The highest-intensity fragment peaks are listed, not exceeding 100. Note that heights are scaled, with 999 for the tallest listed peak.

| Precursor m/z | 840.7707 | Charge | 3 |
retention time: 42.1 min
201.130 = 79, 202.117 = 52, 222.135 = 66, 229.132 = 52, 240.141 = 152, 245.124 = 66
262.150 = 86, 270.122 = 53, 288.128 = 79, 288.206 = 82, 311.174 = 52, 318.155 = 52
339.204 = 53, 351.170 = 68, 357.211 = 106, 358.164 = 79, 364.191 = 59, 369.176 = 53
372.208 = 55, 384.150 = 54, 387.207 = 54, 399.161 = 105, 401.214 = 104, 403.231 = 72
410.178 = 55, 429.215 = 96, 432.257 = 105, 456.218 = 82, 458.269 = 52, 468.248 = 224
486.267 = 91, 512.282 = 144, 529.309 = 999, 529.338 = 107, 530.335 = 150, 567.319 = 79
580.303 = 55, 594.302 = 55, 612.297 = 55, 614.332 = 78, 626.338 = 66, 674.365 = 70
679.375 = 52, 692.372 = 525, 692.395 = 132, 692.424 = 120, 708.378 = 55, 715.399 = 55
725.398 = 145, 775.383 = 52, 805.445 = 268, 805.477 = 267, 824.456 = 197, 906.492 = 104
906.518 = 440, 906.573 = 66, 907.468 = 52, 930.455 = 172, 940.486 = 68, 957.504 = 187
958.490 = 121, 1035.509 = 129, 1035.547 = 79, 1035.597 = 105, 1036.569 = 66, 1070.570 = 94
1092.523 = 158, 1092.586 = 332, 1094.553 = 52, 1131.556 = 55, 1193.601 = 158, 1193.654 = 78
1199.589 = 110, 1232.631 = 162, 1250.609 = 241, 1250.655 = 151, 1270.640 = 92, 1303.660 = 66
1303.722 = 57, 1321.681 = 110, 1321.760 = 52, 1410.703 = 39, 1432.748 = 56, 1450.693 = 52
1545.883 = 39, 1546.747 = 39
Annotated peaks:
  262.150 y2+ +SR
  432.257 y4+ +GI
  529.309 y5+ +P
  692.372 y6+ +Y
  805.445 y7+ +L
  403.231 y7++
  906.492 y8+ +T
  1035.547 y9+ +E
  1092.586 y10+ +G
  1193.601 y11+ +T
  1250.655 y12+ +G
  1321.681 y13+ +A
  1450.693 y14+ +E
  357.211 b3+ +EKV
  486.267 b4+ +E
  372.208 b7++ +ASV
  957.504 b9+ +VD
  1070.570 b10+ +L
  1199.589 b11+ +E
  1270.640 b12+ +A
  245.124 y2-NH3+
  512.282 y5-NH3+
  674.365 y6-H2O+
  1232.631 y12-H2O+
  1303.660 y13-H2O+
  1432.748 y14-H2O+
  1546.747 y15-NH3+
  930.455 y18-NH3++
  240.141 b2-H2O+
  339.204 b3-H2O+
  468.248 b4-H2O+
  626.338 b6-H2O+
  725.398 b7-H2O+
  824.456 b8-H2O+
  940.486 b9-NH3+
  1410.703 b14-H2O+
  358.164 internal DLE
Possible peptides:
  EKVEASVVDLEAGTGETLYPGISR - very high
PTMs: none
Calculated mass: 2519.2755 Da
Explained intensity: 56%
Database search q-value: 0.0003
Observed mass: 2519.290 Da
Stretches of unproven order: E1-V3, A5-V7, V8-D9, G21-I22, S23-R24

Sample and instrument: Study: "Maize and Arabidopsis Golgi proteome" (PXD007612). Organisms in this study: Arabidopsis thaliana and Zea mays. Peptides were generated by digestion with trypsin. For these measurements the instrument was TripleTOF 5600.